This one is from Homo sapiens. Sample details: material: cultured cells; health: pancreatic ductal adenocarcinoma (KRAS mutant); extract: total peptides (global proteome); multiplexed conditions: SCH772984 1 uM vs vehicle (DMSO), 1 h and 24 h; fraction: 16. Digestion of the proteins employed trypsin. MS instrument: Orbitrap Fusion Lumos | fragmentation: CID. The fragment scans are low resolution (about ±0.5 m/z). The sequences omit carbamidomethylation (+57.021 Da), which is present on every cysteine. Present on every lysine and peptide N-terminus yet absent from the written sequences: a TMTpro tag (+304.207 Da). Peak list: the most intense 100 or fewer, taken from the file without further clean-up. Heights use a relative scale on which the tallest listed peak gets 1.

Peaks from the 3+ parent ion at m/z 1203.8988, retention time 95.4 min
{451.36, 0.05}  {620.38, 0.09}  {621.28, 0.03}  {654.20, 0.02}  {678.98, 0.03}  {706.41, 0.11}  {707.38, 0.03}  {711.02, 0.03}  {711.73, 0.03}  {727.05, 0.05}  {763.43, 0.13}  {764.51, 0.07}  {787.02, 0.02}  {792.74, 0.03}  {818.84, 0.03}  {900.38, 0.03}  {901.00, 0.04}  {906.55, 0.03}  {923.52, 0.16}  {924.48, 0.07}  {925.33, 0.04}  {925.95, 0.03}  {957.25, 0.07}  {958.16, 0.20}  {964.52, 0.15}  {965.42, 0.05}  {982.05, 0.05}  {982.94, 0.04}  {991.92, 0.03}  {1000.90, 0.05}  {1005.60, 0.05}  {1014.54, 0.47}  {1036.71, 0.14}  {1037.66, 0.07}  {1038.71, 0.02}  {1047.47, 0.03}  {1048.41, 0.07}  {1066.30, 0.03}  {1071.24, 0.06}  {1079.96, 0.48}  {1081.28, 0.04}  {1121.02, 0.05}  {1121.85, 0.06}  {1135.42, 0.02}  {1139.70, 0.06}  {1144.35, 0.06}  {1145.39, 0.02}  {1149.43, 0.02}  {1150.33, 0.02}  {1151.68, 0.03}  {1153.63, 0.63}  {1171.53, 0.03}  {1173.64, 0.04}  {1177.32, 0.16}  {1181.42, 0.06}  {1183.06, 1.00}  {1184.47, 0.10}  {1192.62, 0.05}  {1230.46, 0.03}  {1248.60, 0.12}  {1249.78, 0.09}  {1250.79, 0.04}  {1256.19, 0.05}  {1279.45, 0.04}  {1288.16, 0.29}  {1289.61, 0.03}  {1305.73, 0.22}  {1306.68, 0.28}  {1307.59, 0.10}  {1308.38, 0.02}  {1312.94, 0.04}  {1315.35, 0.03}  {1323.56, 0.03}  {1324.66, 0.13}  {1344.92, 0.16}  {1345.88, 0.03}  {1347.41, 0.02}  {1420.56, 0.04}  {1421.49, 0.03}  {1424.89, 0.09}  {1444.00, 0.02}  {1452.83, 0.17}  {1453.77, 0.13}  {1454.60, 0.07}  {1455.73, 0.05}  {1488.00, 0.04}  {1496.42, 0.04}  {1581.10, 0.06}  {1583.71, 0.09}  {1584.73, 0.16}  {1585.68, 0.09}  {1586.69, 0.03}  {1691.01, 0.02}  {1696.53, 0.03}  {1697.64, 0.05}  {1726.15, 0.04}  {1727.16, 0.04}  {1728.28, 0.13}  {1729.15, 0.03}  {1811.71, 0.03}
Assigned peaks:
y1 451.36
y4 706.41
y5 763.43
y6 923.52
y7 1036.71
y8 1151.68
y12 1583.71
b3 620.38
b6 964.52
b10 1420.56
b13^2+ 900.38
b16^2+ 1079.96
y9 or b8 1248.60
y10 or b9 1305.73
y11 or b23^2+ 1452.83
b3 13C 621.28
y4 13C 707.38
y5 13C 764.51
y6 13C 924.48
b6 13C 965.42
y7 13C 1037.66
b10 13C 1421.49
Leading candidate: SLDQTDM[Oxidation]HGDSEYNIMFGPDICGPGTK
Assignment confidence: secure
Modified residues: oxidation on M7 | Theoretical neutral mass: 3608.6719 Da | Mass error: +0.7 ppm | Explained intensity: 26% | Backbone bonds with an ion: 12 of 26 | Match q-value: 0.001 | From protein: Calreticulin (CALR, P27797) | Species: Homo sapiens | Precursor neutral mass: 3608.675 Da | Peptide ends: one end was not made by the enzyme | Order not shown by the fragments: S1-D3, Q4-D6, M7-D10, S11-Y13, N14-I15, F17-P19, P24-T26